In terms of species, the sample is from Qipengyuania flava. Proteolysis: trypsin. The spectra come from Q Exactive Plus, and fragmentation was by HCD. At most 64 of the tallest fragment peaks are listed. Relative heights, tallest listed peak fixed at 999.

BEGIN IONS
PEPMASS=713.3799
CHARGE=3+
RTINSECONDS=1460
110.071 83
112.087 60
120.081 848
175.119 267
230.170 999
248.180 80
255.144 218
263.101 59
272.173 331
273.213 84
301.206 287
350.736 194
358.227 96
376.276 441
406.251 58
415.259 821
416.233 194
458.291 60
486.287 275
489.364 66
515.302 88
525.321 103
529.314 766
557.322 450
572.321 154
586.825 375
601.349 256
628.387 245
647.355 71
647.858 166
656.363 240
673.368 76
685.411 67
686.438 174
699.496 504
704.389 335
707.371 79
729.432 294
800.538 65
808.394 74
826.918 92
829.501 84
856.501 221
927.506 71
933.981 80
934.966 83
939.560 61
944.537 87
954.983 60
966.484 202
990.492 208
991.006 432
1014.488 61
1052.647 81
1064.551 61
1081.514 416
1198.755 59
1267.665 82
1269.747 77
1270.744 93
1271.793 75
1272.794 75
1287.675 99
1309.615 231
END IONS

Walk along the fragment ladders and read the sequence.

Neutral precursor mass: 2137.118 Da, from m/z 713.3799 at charge 3+.

y ions, from the C-terminus, starting at water plus a proton (19.018):
y1 175.119: +156.101 = R
y2 272.173: +97.054 = P
y? 829.501: +557.328 = a gap, left open
y? 944.537: +115.036 = D
y? 1287.675: +343.138 = a gap, left open
MH+ - last y ion: 850.45 = a gap, left open

Reading the b ions from the N-terminus, with a proton (1.007) as the start:
b1 301.206: +300.199 = A with the terminal +229.16
b2 358.227: +57.021 = G
b3 486.287: +128.060 = Q
b4 557.322: +71.035 = A
b5 704.389: +147.067 = F
b7 966.484: +262.095 = a gap that fits D + F, or M + M (order open)
b8 1081.514: +115.030 = D
b10 1309.615: +228.101 = a gap that fits D + L/I, or E + V, or M + P, or N + N (order open)

The complement of y 1287.675 lies 147.07 from b 704.389: F
The complement of y 1287.675 lies 115.03 from b 966.484: D
The complement of y 944.537 lies 113.08 from b 1081.514: L/I

Result: (tmt)-AGQAFFDDLD[557.328 Da]PR, incomplete where a mass is shown. I and L are not distinguished.

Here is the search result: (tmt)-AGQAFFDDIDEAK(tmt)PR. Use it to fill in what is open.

EAK(tmt) accounts for the 557.328 gap (calc. 557.338).
Total: 2137.121 Da calculated, 2137.118 Da from the precursor.

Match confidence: near certain, 99%
Fragment assignments: 175.119: y1, 272.173: y2, 350.736: y4(2+), 829.501: y5, 415.259: y5(2+), 944.537: y6, 529.314: y7(2+), 586.825: y8(2+), 1287.675: y9, 826.918: y12(2+), 301.206: b1, 358.227: b2, 486.287: b3, 557.322: b4, 704.389: b5, 966.484: b7, 1081.514: b8, 1309.615: b10, 933.981: b13(2+), 255.144: y2-NH3, 406.251: y5-H2O(2+), 927.506: y6-NH3, 273.213: a1, 458.291: a3, 707.371: prec-H2O(3+), 263.101: int(FD), 673.368: int(DEAK(tmt)), 112.087: immonium R-NH3, 120.081: immonium F, 230.170: tag ion